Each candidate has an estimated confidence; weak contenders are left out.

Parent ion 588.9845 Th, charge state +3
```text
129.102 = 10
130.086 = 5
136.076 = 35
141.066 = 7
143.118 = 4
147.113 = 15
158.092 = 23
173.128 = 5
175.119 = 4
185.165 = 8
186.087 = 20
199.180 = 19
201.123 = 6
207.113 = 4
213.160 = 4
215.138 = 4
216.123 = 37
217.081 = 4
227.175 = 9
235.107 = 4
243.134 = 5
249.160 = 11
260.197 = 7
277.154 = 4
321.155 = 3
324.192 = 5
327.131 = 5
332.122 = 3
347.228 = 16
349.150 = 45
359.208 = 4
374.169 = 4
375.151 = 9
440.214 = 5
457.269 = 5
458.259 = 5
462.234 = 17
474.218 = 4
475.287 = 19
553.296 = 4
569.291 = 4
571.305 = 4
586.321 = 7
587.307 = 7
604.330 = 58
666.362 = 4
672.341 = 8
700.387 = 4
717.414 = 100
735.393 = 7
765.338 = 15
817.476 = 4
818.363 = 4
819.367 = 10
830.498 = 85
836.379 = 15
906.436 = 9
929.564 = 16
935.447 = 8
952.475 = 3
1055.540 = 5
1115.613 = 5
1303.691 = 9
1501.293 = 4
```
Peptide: NAYISTDAVILEQSLK
Reliability: 0.99
Could also be: none
Modified residues: none
Molecular formula: C78H129N19O27
Error: +0.6 ppm
Measured neutral mass: 1763.932 Da
Matched peaks: y1 at 147.113, y2 at 260.197, y3 at 347.228, y4 at 475.287, y5 at 604.330, y6 at 717.414, y6++ at 359.208, y7 at 830.498, y8 at 929.564, b2 at 186.087, b3 at 349.150, b4 at 462.234, b7 at 765.338, b8 at 836.379, b9 at 935.447, y1-H2O at 129.102, y1-NH3 at 130.086, y4-NH3 at 458.259, y5-H2O at 586.321, y5-NH3 at 587.307, y6-NH3 at 700.387, b3-NH3 at 332.122, b8-H2O at 818.363, a2 at 158.092, a3 at 321.155, IS-CO internal at 173.128, VI-CO internal at 185.165, IL-CO internal at 199.180, IS internal at 201.123, AY-CO internal at 207.113, VI internal at 213.160, LE-CO internal at 215.138, TD internal at 217.081, IL internal at 227.175, AY internal at 235.107, LE internal at 243.134, YI-CO internal at 249.160, YI internal at 277.154, STDA internal at 375.151, immonium Y at 136.076

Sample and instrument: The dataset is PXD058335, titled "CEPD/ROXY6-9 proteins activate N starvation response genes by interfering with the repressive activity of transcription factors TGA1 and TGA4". Sample: Arabidopsis thaliana. Recorded for this sample: strain: Col-0; material: root; treatment: biotin 150 µM, 1 h; extract: streptavidin pull-down of biotinylated proteins. Proteolysis was carried out with trypsin. The instrument used was Q Exactive HF. Multiply charged fragments may be listed at their singly charged m/z, since the data were charge-deconvoluted.